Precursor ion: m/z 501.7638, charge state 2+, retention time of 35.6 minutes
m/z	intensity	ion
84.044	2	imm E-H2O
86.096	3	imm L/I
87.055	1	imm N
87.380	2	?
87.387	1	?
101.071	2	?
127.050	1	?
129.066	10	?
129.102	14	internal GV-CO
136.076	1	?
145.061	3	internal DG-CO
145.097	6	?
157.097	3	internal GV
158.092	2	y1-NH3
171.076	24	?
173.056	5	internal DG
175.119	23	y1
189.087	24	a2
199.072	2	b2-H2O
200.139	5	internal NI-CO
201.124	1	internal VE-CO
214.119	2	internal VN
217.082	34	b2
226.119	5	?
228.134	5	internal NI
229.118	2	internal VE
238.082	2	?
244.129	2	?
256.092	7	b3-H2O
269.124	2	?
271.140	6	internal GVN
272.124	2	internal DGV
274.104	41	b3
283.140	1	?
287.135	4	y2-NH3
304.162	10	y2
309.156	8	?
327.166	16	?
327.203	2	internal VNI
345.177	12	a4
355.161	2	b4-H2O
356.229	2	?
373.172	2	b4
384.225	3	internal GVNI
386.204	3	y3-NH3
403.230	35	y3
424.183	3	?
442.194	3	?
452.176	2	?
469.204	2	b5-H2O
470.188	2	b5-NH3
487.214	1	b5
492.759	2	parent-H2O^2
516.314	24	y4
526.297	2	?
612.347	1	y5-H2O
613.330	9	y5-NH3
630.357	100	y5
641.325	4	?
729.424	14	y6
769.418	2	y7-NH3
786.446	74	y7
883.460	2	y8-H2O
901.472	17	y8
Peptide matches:
1) TDGVNIVER, 99%
Modified residues: none
Explained intensity: 84%
Backbone bonds with an ion: 8 of 8
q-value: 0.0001
Precursor neutral mass: 1001.513 Da
Stretches of unproven order: none

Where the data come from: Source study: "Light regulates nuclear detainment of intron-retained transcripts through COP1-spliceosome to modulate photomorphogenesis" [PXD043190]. The analysed material came from Arabidopsis thaliana. The sample: genotype: DCS1 overexpression (YFP tag); treatment: immunoprecipitation bait DCS1 (YFP tag). Proteins were proteolysed with trypsin. Instrument: Orbitrap Fusion (fragmentation by HCD).